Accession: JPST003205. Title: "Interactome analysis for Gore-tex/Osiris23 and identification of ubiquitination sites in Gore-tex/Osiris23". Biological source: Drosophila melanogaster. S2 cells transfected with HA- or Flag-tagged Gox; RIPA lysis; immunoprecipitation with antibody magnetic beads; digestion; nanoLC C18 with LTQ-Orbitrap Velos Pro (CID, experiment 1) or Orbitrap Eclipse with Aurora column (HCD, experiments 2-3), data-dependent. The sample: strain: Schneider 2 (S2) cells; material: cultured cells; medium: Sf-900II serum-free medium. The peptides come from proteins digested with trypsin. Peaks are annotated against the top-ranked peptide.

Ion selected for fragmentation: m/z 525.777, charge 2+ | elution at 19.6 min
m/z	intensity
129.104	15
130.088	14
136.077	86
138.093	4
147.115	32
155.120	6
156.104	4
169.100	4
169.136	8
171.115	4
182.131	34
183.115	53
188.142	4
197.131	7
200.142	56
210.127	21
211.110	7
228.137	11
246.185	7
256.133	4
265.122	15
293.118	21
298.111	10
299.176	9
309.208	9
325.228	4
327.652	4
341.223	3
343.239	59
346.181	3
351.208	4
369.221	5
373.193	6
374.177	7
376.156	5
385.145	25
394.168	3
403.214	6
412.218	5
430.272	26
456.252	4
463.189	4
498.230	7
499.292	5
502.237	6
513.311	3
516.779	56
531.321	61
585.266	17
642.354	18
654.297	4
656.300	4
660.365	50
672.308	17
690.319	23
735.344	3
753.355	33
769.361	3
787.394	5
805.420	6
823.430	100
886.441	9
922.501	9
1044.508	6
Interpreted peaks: 147.115 y1 | 246.185 y2 | 343.239 y3 | 430.272 y4 | 531.321 y5 | 660.365 y6 | 823.430 y7 | 412.218 y7²⁺ | 922.501 y8 | 228.137 b2 | 129.104 y1-H2O | 130.088 y1-NH3 | 325.228 y3-H2O | 513.311 y5-H2O | 642.354 y6-H2O | 805.420 y7-H2O | 403.214 y7-H2O²⁺ | 210.127 b2-H2O | 211.110 b2-NH3 | 373.193 b3-H2O | 374.177 b3-NH3 | 502.237 b4-H2O | 690.319 b6-H2O | 886.441 b8-H2O | 200.142 a2 | 516.779 precursor-H2O²⁺ | 169.136 PV-CO internal | 197.131 PV internal | 265.122 YE-CO internal | 293.118 YE internal | 376.156 YET-H2O internal | 394.168 YET internal | 136.077 immonium Y
Best hit: QVYETSPVK (confidence 99%)
Matched intensity: 72%; Protein's organism: Drosophila melanogaster; Precursor neutral mass: 1049.539 Da; Stretches of unproven order: none